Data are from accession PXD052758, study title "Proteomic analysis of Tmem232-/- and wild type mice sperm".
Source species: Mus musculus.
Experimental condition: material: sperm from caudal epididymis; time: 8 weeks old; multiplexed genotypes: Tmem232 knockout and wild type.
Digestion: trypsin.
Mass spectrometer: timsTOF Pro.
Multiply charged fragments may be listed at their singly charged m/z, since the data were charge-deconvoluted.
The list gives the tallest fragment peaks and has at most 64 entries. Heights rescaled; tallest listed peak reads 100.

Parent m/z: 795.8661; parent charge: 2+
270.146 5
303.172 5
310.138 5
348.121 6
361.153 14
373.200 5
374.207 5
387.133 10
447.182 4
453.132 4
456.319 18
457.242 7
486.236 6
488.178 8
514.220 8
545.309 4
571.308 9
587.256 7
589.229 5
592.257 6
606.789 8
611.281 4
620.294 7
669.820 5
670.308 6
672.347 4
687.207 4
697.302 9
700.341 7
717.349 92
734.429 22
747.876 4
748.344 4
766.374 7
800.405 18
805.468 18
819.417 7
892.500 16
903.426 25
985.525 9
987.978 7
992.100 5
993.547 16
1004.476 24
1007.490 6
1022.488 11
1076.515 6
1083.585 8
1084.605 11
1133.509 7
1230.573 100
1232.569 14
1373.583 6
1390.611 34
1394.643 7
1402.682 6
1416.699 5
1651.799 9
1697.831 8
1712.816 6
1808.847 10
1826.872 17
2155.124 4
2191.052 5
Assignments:
m/z 303.172: y3
m/z 620.294: y5
m/z 717.349: y6
m/z 903.426: y7
m/z 1004.476: y8
m/z 1133.509: y9
m/z 1230.573: y10
m/z 1390.611: y11
m/z 361.153: b3
m/z 587.256: b5
m/z 606.789: y10-H2O 2+
m/z 1373.583: y11-NH3
m/z 387.133: int(C[Carbamidomethyl]PE)
m/z 488.178: int(C[Carbamidomethyl]PET)
m/z 611.281: int(PETWP)
Proposed peptides:
#1 SLC[Carbamidomethyl]PETWPMWAGR, 99%
Mods: carbamidomethylation on C3
Error: +3.6 ppm
Intensity explained: 47%
Cleavages seen: 8 of 12
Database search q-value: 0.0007
From protein: Unconventional myosin-Ic (Myo1c, Q9WTI7)
Taxon: Mus musculus
Precursor neutral mass: 1589.718 Da